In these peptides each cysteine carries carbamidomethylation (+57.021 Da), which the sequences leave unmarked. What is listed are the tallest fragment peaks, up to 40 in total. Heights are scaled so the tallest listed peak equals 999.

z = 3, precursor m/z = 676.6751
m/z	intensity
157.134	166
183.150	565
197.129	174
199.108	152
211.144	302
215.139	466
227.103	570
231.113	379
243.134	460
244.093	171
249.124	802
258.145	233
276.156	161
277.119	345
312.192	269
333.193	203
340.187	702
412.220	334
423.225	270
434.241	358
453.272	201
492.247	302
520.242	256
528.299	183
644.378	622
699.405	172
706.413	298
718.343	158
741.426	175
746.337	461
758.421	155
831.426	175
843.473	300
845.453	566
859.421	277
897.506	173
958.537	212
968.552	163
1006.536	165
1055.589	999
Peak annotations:
276.16: y2 +EK
423.23: y3 +F
706.41: y6 +GII
843.47: y7 +H
1006.54: y8 +Y
277.12: b2 +EF
258.15: y2-H2O
249.12: a2
Candidates: {"EFIELENFYHGIIFEK": "90%"}
Precursor mass error: -0.3 ppm
Cleavages seen: 6 of 15
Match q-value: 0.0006
Protein match: Hydrolase, alpha/beta domain protein (HMPREF0397_0645, D5RBR0)

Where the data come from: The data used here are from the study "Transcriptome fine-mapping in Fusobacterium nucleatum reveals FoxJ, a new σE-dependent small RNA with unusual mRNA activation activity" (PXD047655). organism=Fusobacterium nucleatum subsp. nucleatum ATCC 23726. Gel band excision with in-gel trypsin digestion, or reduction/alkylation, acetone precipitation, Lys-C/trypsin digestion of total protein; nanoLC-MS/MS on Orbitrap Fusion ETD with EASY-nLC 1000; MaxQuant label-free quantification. Sample conditions: strain: ATCC 23726; material: cells; genome: NZ_CP028109.1. Cleavage enzyme: trypsin. How were the spectra acquired? On Orbitrap Fusion, using HCD.